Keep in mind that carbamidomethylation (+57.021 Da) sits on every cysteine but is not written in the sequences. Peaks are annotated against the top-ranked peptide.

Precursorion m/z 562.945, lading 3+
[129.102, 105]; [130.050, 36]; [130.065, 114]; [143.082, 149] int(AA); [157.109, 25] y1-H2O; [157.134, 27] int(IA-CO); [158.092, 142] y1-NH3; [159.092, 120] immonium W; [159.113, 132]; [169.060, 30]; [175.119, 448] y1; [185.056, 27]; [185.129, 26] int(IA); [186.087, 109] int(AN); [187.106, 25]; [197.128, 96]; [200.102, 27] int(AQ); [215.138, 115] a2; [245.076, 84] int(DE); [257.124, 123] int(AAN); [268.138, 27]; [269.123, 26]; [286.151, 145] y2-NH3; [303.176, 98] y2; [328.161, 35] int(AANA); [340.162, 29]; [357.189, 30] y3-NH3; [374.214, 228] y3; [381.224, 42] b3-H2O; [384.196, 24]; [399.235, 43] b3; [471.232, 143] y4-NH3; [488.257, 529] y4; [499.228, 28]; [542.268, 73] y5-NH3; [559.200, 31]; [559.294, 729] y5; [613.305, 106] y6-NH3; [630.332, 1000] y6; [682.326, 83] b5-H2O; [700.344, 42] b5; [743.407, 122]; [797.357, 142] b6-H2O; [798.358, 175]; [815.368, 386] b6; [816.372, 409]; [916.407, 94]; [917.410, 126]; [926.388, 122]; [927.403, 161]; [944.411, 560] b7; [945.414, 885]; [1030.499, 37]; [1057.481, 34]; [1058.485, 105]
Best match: ELRWDDEIAANAQR (99%)
Mods: none; Elemental formula: C71H111N23O25; Calculated monoisotopic mass: 1685.8121 Da; Cleavages seen: 10 of 13; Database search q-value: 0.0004; Residues whose order the peaks leave open: E1-R3, W4-D5

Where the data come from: Recorded for this sample: organism: Hemiscolopendra marginata; material: whole venom; extract: tryptic digest with spiked E. coli protein standards. The proteins were cleaved with trypsin. Spectra from Q Exactive HF.